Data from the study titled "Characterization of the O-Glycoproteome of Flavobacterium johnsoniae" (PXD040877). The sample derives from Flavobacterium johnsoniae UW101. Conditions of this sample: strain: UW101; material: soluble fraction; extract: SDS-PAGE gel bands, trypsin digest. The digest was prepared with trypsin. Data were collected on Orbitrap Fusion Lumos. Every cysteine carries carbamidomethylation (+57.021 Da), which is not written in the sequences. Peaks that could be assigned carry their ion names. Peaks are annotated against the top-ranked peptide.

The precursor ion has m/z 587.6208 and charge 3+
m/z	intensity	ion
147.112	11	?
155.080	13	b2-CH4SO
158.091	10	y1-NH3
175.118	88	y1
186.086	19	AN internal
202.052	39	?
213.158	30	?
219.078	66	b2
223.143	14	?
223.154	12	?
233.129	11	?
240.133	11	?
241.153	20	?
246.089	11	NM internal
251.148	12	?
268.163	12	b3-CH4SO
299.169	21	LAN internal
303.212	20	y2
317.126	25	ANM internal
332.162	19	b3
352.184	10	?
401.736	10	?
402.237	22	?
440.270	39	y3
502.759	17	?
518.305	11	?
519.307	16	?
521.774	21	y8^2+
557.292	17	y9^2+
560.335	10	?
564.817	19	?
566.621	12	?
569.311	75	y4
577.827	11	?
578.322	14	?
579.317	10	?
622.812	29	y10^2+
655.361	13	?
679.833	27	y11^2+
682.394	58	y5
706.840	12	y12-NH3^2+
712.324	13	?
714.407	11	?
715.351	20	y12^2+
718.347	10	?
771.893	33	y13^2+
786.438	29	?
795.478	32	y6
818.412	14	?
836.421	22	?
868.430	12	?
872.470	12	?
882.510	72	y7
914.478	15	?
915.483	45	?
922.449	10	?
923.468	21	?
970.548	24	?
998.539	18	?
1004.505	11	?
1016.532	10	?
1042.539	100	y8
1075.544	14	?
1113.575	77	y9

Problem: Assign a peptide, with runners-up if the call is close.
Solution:
* AM[+15.9949]LANMACSLIEHKR, probability 0.99

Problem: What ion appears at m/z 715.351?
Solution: The signal at m/z 715.351 corresponds to y12^2+, namely the last 12 residues (ANMACSLIEHKR), charge 2+.

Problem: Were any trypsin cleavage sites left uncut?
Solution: The number of missed sites is 1: after K14.